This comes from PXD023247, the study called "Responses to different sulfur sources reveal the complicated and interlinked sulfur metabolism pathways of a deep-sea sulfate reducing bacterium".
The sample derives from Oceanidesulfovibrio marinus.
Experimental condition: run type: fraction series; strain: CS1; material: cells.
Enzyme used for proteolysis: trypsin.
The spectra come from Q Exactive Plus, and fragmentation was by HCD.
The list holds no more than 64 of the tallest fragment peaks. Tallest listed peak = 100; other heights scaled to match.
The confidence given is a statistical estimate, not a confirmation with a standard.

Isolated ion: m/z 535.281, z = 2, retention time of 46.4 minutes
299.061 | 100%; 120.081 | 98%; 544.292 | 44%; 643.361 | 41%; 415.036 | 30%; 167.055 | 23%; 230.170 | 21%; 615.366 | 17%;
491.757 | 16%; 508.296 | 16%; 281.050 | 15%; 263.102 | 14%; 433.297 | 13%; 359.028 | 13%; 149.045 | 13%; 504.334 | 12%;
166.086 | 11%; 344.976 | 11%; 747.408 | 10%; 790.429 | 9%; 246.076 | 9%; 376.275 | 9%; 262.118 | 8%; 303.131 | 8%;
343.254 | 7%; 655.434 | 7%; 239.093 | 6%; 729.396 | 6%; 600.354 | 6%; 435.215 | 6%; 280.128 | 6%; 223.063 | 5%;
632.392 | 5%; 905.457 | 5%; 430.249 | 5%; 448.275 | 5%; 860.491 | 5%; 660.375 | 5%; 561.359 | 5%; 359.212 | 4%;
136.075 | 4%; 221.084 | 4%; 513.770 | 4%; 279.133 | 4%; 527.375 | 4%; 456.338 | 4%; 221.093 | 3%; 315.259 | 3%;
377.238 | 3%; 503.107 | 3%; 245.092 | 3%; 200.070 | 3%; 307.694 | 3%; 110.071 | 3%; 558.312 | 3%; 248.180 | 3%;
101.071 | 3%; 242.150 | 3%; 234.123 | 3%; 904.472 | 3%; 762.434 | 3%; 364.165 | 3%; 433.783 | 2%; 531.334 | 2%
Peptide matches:
1. (+229.16)-EANVFNF | secure
PTMs: a TMT 6/10/11-plex tag on the N-terminus | Chemical formula: C47[13C]4H73N10[15N]O14 | Precursor neutral mass: 1068.547 Da | Stretches of unproven order: none
Assignments: 120.081 immonium F | 166.086 y1+ | 230.170 intact tag | 262.118 y2-H2O+ | 263.102 y2-NH3+ | 280.128 y2+ | 359.212 b1+ | 430.249 b2+ | 544.292 b3+ | 615.366 a4+ | 643.361 b4+ | 762.434 a5+ | 790.429 b5+ | 904.472 b6+